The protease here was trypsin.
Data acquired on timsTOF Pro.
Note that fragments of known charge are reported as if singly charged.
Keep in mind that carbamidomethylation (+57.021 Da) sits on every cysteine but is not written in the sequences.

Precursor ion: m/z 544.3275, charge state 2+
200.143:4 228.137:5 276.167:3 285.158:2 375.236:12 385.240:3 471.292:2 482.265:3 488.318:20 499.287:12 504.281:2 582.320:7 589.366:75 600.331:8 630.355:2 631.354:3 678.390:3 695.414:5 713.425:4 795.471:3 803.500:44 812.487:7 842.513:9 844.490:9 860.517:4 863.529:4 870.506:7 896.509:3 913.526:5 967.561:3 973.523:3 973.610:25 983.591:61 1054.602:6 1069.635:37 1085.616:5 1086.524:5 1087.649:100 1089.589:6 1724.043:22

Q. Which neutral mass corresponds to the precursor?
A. 1086.640 Da, i.e. (m/z − 1.00728) × 2.

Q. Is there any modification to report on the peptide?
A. Yes, the peptide is modified: hydroxyisobutyrylation on K4.

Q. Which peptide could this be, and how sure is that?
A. NIGK(+86.04)TLVTR
How sure: 0.90

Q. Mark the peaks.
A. 1087.649 is prec | 589.366 is y5 | 803.500 is y6 | 973.610 is y8 | 488.318 is y4 | 375.236 is y3 | 499.287 is b4 | 842.513 is y7-H2O | 600.331 is b5 | 582.320 is b5-H2O | 812.487 is b7 | 228.137 is b2 | 695.414 is b6-H2O | 913.526 is b8 | 200.143 is a2 | 860.517 is y7 | 713.425 is b6 | 795.471 is b7-NH3 | 896.509 is b8-NH3 | 276.167 is y2 | 482.265 is b4-NH3 | 471.292 is y4-NH3 | 285.158 is b3

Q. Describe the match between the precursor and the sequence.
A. The mass error is +0.7 ppm, as the calculated m/z is 544.3271.

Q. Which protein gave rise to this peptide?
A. Small ribosomal subunit protein eS1 (Rps3a, P97351), residues 43 to 51 (not unique: other genes encoding it, 1).

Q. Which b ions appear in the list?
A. b2, b3, b4, b5, b6, b7 and b8.

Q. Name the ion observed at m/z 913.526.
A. The ion b8 accounts for m/z 913.526: the first 8 residues (NIGKTLVT), charge 1+.